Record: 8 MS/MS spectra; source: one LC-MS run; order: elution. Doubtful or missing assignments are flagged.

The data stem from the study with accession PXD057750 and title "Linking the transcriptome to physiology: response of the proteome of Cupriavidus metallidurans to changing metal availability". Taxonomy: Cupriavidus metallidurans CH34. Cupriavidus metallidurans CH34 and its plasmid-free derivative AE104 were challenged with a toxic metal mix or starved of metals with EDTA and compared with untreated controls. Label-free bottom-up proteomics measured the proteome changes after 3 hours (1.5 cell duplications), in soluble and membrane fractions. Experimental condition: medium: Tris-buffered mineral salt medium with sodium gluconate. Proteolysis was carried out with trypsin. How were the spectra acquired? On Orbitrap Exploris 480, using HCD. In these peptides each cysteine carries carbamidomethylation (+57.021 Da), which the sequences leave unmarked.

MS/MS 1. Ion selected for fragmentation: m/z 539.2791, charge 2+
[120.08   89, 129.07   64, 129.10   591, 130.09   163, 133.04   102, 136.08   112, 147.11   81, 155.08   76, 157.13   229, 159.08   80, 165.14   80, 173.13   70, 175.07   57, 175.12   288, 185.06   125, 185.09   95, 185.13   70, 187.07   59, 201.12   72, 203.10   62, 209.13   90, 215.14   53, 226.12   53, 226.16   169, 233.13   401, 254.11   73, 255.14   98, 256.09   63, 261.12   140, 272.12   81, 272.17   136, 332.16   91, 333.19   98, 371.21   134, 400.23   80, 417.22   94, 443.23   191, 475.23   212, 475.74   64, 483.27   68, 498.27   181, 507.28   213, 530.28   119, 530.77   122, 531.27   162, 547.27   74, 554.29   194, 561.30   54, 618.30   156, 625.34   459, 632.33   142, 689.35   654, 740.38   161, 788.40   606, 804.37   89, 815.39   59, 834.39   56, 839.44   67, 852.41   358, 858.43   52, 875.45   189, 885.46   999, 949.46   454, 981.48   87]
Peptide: TTSVGASAIDR
Estimated probability: 0.80
Annotation:
y1: 175.12
y5: 561.30
y6: 632.33
y7: 689.35
y9: 875.45
b2: 203.10
b9: 788.40
y9-17: 858.43
b2-18: 185.09
b3-18: 272.12
p-18^2: 530.28
p-17^2: 530.77
p-17^2 isotope: 531.27

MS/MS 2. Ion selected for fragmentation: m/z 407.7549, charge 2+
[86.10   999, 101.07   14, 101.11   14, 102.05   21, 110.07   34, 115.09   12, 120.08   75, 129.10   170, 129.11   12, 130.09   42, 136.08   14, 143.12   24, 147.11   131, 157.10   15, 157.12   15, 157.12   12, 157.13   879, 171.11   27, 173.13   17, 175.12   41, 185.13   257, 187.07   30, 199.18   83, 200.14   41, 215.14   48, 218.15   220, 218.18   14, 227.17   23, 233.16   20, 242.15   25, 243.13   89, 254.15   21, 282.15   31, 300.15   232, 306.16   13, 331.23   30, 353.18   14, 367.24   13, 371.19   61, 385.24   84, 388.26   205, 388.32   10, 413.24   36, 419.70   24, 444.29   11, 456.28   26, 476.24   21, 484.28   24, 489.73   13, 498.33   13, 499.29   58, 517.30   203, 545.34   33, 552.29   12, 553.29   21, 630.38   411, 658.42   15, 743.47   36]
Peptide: ALLEGLAK
Estimated probability: 0.99
Modified residues: none
Mass error: -0.9 ppm
Share of listed intensity explained: 88%
Bonds covered: 7 of 7
Order not fixed by the main ion series: none
Annotation:
y1: 147.11
y2: 218.15
y3: 331.23
y4: 388.26
y5: 517.30
y6: 630.38
y7: 743.47
b2: 185.13
b5: 484.28
y1-18: 129.10
y1-17: 130.09
y2-18: 200.14
y5-18: 499.29
a2: 157.13
a5: 456.28
int. GL-28: 143.12
int. GL: 171.11
int. EG: 187.07
int. LL-28: 199.18
int. LE-28: 215.14
int. LL: 227.17
int. GLA: 242.15
int. LE: 243.13
int. LEG-18: 282.15
int. LEG: 300.15
int. EGLA: 371.19
int. LLEG: 413.24
immonium L/I: 86.10
immonium K: 101.11
immonium E: 102.05

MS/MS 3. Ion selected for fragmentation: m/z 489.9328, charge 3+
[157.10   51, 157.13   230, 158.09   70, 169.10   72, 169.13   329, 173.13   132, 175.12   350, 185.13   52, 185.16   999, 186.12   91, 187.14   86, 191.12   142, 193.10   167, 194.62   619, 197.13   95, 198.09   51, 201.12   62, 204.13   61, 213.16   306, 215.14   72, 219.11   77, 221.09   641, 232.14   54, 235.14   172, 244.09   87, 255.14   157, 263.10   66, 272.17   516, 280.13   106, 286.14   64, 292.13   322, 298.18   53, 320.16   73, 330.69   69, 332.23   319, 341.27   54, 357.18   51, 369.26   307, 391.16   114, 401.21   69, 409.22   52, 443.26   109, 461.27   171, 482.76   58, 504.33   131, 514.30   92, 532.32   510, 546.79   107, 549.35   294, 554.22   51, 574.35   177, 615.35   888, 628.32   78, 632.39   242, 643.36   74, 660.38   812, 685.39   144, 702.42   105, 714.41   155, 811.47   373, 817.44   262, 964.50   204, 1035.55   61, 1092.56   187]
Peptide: no reliable match

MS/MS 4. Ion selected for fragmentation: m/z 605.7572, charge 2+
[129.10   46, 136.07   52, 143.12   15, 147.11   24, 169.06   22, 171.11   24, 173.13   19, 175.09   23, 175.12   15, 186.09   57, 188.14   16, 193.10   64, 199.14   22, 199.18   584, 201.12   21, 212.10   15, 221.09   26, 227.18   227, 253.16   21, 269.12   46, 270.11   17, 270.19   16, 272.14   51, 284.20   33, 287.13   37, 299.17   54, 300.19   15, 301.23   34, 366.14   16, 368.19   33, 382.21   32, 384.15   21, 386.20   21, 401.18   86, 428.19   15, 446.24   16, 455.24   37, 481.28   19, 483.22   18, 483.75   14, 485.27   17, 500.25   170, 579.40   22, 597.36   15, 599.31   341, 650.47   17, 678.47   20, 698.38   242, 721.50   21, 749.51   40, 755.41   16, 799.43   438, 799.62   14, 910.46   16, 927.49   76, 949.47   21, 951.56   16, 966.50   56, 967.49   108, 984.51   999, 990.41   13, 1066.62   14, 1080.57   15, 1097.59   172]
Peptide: unknown

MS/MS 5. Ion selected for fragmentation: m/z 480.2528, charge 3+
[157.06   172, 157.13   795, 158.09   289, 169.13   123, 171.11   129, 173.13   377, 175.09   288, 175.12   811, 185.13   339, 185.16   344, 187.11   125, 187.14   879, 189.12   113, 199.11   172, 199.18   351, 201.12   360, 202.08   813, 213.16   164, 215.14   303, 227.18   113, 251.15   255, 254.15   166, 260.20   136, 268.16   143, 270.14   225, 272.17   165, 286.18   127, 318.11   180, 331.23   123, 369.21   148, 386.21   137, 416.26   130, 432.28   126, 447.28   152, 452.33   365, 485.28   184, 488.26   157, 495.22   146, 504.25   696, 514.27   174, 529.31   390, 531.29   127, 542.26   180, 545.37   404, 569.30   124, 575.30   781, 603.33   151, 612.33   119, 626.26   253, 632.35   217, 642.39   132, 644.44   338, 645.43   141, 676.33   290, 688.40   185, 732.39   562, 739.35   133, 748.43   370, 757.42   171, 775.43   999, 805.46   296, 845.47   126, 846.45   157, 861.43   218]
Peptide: FKDIPVIMCTSK
Estimated probability: 0.65
Annotation:
y4: 495.22
y5: 626.26
y6: 739.35
Probably co-isolated: RFGIETTFVNPR, 3+, precursor 479.59. Ions: y1 175.12, y3 386.21, y4 485.28, b5 603.33, y5 632.35

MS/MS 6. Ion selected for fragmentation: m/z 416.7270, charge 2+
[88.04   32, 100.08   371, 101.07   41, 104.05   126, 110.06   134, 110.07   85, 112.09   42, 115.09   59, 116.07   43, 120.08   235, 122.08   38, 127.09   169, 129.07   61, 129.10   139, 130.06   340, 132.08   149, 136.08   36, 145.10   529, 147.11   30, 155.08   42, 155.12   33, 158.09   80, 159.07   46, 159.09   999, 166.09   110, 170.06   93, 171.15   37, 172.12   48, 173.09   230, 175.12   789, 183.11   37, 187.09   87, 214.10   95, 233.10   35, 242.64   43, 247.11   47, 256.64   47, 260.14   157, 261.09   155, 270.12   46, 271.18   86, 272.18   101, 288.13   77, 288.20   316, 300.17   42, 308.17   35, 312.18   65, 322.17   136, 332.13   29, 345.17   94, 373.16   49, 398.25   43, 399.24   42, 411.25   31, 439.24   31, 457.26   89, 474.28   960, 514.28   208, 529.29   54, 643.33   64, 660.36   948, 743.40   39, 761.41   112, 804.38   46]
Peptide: unknown

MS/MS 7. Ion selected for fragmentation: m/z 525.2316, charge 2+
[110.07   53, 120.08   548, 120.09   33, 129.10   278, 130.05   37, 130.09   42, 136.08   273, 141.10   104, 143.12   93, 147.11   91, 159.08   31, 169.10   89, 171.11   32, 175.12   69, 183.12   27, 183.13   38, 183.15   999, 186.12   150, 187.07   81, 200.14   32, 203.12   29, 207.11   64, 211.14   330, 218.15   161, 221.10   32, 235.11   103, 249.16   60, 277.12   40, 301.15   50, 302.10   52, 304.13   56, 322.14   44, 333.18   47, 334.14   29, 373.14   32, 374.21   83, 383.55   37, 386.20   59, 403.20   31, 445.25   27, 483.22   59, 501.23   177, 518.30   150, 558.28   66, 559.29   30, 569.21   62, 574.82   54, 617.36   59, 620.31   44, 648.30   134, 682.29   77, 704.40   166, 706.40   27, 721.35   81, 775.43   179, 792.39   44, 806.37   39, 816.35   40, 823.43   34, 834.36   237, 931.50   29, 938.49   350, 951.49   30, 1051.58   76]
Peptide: not identified

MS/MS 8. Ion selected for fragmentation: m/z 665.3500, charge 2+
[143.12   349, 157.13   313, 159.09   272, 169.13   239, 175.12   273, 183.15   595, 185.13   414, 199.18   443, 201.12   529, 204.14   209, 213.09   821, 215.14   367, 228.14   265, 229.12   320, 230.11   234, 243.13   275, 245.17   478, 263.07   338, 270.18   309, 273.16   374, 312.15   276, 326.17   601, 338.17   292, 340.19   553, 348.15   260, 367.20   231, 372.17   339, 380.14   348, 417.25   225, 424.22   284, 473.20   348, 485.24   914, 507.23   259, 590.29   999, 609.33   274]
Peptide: none found